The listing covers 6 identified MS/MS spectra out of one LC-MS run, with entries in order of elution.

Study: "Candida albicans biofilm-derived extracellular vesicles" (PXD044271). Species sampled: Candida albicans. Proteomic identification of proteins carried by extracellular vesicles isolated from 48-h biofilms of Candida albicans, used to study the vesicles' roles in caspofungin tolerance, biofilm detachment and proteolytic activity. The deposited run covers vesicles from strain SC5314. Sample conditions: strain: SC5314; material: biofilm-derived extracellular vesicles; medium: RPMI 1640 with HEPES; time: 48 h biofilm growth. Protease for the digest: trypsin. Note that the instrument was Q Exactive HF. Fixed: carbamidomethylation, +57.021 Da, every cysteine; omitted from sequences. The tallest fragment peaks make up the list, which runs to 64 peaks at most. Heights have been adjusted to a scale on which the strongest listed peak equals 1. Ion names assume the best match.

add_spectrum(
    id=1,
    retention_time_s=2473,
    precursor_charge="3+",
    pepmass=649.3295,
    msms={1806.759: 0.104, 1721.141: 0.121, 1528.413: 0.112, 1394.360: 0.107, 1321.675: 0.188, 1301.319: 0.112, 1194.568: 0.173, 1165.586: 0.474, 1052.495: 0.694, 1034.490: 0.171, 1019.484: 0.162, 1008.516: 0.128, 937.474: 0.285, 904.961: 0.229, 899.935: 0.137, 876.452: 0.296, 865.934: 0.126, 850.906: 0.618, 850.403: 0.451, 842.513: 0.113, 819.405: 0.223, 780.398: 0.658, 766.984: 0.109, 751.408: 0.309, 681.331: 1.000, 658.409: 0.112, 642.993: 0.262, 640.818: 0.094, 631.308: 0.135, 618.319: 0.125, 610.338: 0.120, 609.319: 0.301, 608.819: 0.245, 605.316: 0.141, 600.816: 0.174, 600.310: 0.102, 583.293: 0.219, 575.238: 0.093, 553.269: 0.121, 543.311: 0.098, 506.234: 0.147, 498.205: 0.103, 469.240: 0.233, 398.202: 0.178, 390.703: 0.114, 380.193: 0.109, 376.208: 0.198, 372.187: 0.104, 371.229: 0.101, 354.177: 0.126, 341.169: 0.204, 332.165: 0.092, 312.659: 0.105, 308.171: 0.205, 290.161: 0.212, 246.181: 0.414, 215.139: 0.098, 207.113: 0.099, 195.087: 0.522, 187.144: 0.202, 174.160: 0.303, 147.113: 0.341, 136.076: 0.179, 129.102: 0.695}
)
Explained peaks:
- y1 +K, 147.113
- y2 +V, 246.181
- y6, 751.408
- y6++, 376.208
- y8 +AD, 937.474
- y8++, 469.240
- y9 +D, 1052.495
- y10 +I, 1165.586
- y10++, 583.293
- y12 +GV, 1321.675
- y16++, 819.405
- b2 +HG, 195.087
- b3 +I, 308.171
- b6 +STG, 553.269
- b7++ +A, 312.659
- b8 +G, 681.331
- b8++, 341.169
- b9 +V, 780.398
- b9++, 390.703
- b11 +ID, 1008.516
- b13 +AD, 1194.568
- b17++, 850.403
- b18++ +V, 899.935
- y1-H2O, 129.102
- y9-H2O, 1034.490
- b3-H2O, 290.161
- b8-H2O++, 332.165
- p-H2O+++, 642.993
- int. ADYR, 506.234
- imm Y, 136.076
- b17++ isotope, 850.906
Possible peptides:
#1 HGISTGAGVIDADYRGEVK isolated at M+1 (prob. 0.99)
Mods: none
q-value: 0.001
Protein match: Deoxyuridine 5'-triphosphate nucleotidohydrolase (DUT1, P0CY19)
Stretches of unproven order: H1-G2, S4-G6, A12-D13, Y14-E17

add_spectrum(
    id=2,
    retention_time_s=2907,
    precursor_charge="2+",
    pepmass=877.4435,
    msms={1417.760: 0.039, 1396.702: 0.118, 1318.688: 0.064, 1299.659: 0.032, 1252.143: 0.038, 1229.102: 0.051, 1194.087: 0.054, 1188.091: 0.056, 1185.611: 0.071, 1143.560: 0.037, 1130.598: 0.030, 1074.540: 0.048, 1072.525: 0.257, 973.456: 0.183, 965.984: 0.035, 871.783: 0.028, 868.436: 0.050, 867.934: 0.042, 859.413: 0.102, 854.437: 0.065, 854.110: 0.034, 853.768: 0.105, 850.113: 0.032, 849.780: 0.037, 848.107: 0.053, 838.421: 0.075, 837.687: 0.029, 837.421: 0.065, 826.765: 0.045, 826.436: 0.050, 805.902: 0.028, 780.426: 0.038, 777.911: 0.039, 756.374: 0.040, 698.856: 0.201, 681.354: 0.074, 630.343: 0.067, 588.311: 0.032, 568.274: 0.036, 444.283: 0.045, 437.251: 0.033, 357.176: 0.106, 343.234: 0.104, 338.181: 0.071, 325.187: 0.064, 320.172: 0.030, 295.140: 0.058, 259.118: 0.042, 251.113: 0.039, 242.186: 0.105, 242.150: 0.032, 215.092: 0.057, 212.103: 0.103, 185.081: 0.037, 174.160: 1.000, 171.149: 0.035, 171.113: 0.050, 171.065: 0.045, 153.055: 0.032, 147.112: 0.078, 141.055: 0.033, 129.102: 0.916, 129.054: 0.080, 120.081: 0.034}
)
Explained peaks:
- y1 +K, 147.112
- y3 +PV, 343.234
- y4 +T, 444.283
- y6 +GE, 630.343
- y8 +ND, 859.413
- y9 +N, 973.456
- y10 +V, 1072.525
- y11 +I, 1185.611
- y12 +N, 1299.659
- y13 +P, 1396.702
- y13++, 698.856
- y14++ +D, 756.374
- b2 +LG, 171.113
- b3 +A, 242.150
- b4 +D, 357.176
- b6 +PN, 568.274
- b7 +I, 681.354
- b8 +V, 780.426
- y1-H2O, 129.102
- p-H2O++, 867.934
- p-NH3++, 868.436
- int. PNI, 325.187
Possible peptides:
#1 LGADPNIVNNDGETPVK isolated at M+1 (prob. 0.99)
Mods: none
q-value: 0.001
Protein match: Uncharacterized protein (CAALFM_C304920CA, Q5ANE2)
Stretches of unproven order: L1-G2, N10-D11, G12-E13, P15-V16

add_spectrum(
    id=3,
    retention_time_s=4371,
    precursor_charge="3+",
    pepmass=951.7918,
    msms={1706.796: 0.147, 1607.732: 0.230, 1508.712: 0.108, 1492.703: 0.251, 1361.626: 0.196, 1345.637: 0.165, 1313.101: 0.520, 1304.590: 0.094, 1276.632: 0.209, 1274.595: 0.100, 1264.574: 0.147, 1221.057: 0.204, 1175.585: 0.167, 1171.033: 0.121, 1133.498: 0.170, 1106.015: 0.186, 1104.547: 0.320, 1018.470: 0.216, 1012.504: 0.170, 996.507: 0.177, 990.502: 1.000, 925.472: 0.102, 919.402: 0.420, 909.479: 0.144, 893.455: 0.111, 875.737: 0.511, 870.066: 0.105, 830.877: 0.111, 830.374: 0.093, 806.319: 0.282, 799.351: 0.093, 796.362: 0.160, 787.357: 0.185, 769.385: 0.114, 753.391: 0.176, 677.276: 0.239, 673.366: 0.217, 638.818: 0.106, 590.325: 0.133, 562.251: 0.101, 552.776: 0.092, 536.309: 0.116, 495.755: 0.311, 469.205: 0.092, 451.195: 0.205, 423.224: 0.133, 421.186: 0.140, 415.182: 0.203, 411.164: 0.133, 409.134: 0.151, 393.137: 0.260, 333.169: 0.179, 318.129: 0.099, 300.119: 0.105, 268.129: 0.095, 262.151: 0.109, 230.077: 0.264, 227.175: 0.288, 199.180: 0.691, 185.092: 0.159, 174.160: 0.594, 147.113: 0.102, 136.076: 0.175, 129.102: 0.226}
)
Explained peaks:
- y1 +K, 147.113
- y3 +FE, 423.224
- y4 +L, 536.309
- y5 +H, 673.366
- y7 +GY, 893.455
- y8 +P, 990.502
- y8++, 495.755
- y9 +N, 1104.547
- y9++, 552.776
- y10 +A, 1175.585
- y11 +T, 1276.632
- y11++, 638.818
- y13 +SE, 1492.703
- y14 +D, 1607.732
- y15 +V, 1706.796
- y19++, 1106.015
- y21++ +TE, 1221.057
- y22++ +S, 1264.574
- y23++ +P, 1313.101
- y23+++, 875.737
- b2 +IL, 227.175
- y1-H2O, 129.102
- y23-NH3++, 1304.590
- a2, 199.180
- int. PS, 185.092
- int. STE-H2O, 300.119
- int. STE, 318.129
- int. PSTE, 415.182
- int. PSTEF, 562.251
- int. PSTEFD, 677.276
- imm Y, 136.076
Possible peptides:
#1 ILPSTEFDEIVDSETANPGYHLFEK isolated at M+2 (prob. 0.99)
Mods: none
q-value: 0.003
Stretches of unproven order: T5-E6, F7-I10, S13-E14, G19-Y20, F23-E24

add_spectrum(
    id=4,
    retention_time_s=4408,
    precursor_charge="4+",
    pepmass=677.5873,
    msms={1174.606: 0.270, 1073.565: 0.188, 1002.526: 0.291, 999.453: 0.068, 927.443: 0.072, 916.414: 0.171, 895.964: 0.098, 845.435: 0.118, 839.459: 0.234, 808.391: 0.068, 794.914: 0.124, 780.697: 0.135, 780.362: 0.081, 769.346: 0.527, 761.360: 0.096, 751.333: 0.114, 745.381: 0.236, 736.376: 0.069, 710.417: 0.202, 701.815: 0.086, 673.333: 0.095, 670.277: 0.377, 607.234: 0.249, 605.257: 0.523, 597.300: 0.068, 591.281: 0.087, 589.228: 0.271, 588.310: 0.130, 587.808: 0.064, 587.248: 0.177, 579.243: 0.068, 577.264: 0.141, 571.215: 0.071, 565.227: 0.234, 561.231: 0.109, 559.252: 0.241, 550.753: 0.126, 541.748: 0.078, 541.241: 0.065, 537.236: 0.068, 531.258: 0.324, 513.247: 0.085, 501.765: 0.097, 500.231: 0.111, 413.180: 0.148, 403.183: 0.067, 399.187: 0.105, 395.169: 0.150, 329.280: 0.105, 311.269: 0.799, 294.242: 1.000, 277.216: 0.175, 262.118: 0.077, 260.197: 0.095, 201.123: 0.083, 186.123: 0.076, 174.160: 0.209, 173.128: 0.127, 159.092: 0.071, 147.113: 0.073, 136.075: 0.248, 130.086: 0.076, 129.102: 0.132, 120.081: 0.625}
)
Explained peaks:
- y1 +K, 147.113
- y2 +L, 260.197
- y6, 710.417
- y7 +E, 839.459
- y8 +Y, 1002.526
- y8++, 501.765
- y9 +A, 1073.565
- y10 +T, 1174.606
- y10++, 587.808
- y13++ +SDI, 745.381
- y14++ +V, 794.914
- y15++ +T, 845.435
- y16++ +T, 895.964
- b7, 670.277
- b8 +V, 769.346
- b9 +F, 916.414
- y1-H2O, 129.102
- y1-NH3, 130.086
- y13-H2O++, 736.376
- b6-H2O, 537.236
- b8-H2O, 751.333
- b10-H2O, 999.453
- b10-H2O++, 500.231
- b11-H2O++, 550.753
- b16-H2O++, 808.391
- int. TV-CO, 173.128
- int. TV, 201.123
- int. TVSD, 403.183
- imm F, 120.081
- imm Y, 136.075
- y10++ isotope, 588.310
Possible peptides:
#1 SATHSADVFTTVSDITAYEAEHLLK isolated at M+1 (prob. 0.99)
Mods: none
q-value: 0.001
Protein match: Glycogen [starch] synthase (GSY1, Q5A850)
Stretches of unproven order: S1-D7, S13-I15, A20-L23

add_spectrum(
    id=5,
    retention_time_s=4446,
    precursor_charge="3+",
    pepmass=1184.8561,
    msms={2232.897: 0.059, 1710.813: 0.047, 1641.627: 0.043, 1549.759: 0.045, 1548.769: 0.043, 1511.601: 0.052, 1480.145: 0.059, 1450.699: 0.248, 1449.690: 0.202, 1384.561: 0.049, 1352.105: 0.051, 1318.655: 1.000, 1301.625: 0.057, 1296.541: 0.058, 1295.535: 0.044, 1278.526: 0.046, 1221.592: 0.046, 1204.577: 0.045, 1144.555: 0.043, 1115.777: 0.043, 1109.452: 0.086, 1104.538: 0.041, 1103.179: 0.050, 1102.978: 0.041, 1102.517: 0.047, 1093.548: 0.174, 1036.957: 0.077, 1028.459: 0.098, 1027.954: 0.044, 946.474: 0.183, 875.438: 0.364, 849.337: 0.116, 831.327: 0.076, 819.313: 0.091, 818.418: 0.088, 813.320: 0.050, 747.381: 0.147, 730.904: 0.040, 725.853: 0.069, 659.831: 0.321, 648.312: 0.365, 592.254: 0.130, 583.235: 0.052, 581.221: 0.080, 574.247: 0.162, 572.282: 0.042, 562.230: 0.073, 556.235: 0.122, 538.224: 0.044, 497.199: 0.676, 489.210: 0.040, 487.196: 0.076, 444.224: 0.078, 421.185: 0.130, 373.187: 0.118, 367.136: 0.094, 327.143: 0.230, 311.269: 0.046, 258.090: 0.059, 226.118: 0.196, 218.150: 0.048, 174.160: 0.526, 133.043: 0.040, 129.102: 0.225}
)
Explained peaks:
- y2 +AK, 218.150
- y6, 648.312
- y7 +V, 747.381
- y8 +A, 818.418
- y9 +G, 875.438
- y10 +A, 946.474
- y11 +F, 1093.548
- y12 +Q, 1221.592
- y13 +P, 1318.655
- y13++, 659.831
- y14 +M, 1449.690
- y15 +V, 1548.769
- b6, 592.254
- b8 +PC, 849.337
- b10 +PY, 1109.452
- b11 +W, 1295.535
- b13 +DT, 1511.601
- y1-H2O, 129.102
- y12-NH3, 1204.577
- y13-NH3, 1301.625
- b6-H2O, 574.247
- b8-H2O, 831.327
- int. PQ, 226.118
- int. PC, 258.090
- int. LCV, 373.187
- int. PQFA, 444.224
- int. PYWD, 562.230
- int. PQFAGA, 572.282
- int. PCPYWD, 819.313
- imm C(cam), 133.043
- b11 isotope, 1296.541
- y14 isotope, 1450.699
Possible peptides:
#1 QSTSSTPCPYWDTGCLCVMPQFAGAVGNCVAK isolated at M+3 (prob. 0.99)
Mods: only the fixed ones
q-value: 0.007
Protein match: GPI-anchored hemophore RBT5 (RBT5, Q59UT4)
Stretches of unproven order: Q1-T6, P7-C8, P9-Y10, D12-T13, G14-C17, G27-V30, A31-K32

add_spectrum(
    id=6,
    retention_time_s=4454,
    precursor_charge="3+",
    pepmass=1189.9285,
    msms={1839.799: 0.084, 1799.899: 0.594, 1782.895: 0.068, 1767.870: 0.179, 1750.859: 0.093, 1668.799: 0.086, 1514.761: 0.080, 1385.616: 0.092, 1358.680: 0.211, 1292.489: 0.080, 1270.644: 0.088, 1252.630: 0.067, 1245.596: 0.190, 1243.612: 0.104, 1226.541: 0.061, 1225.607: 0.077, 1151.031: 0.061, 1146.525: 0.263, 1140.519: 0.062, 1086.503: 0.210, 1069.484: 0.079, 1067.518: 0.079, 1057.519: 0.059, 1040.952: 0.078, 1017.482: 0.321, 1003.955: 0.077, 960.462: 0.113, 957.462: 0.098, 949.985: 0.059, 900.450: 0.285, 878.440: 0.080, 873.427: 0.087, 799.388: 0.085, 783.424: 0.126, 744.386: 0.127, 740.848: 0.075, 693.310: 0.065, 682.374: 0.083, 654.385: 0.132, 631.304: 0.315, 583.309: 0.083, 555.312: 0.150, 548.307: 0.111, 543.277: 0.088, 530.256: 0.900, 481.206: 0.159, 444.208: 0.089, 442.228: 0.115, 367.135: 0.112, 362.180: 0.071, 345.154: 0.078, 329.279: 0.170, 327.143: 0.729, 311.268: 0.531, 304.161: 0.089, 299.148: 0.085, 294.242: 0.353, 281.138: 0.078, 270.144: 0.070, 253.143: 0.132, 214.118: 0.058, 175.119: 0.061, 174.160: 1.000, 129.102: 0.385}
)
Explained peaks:
- y1 +R, 175.119
- y2 +E, 304.161
- y4 +PE, 530.256
- y5 +T, 631.304
- y6 +L, 744.386
- y7 +E, 873.427
- y8 +S, 960.462
- y9 +G, 1017.482
- y10 +E, 1146.525
- y11 +V, 1245.596
- y12 +L, 1358.680
- y14 +GV, 1514.761
- y17 +PST, 1799.899
- y17++, 900.450
- y18++ +V, 949.985
- b2 +NV, 214.118
- b4 +TE, 444.208
- b5 +V, 543.277
- b10, 957.462
- b11 +E, 1086.503
- b14 +PDS, 1385.616
- b17 +LVA, 1668.799
- b18 +V, 1767.870
- b11-NH3, 1069.484
- b18-NH3, 1750.859
- int. PSTGV, 442.228
- int. PSTGVL, 555.312
- int. PDSLVA, 583.309
Possible peptides:
#1 NVTEVGTANAEPDSLVAVPSTGVLVEGSELTPEER isolated at M+1 (prob. 0.99)
Mods: none
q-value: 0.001
Protein match: Mdg1p (MDG1, A0A1D8PFV7)
Stretches of unproven order: N1-V2, T3-E4, G6-A10, P12-S14, L15-A17, P19-T21, G22-V23, P32-E33